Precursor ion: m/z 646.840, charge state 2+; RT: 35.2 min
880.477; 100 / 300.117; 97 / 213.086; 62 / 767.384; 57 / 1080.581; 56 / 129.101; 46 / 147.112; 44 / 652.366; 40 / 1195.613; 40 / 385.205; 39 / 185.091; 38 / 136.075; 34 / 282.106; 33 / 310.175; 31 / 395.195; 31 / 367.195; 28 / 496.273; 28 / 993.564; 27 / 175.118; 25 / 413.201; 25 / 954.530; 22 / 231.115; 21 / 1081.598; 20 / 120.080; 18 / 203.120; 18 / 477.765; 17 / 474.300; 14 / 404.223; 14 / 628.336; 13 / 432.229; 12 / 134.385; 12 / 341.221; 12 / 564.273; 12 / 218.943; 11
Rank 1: PDSIIDGVSVYK
How sure: almost certain, 99%
Modifications: none; Share of listed intensity explained: 77%; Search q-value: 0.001; Order taken from the database: G7-V8, S9-V10
Marked peaks:
ion	m/z
y1-H2O	129.101
immonium Y	136.075
y1	147.112
a2	185.091
b2	213.086
b3-H2O	282.106
b3	300.117
y2	310.175
a4	385.205
b4-H2O	395.195
b4	413.201
y8-NH3++	432.229
y4	496.273
y6	652.366
y7	767.384
y8	880.477
y9	993.564
y10	1080.581
y11	1195.613

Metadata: Digested with trypsin. MS/MS on Orbitrap Exploris 480, fragmentation by HCD.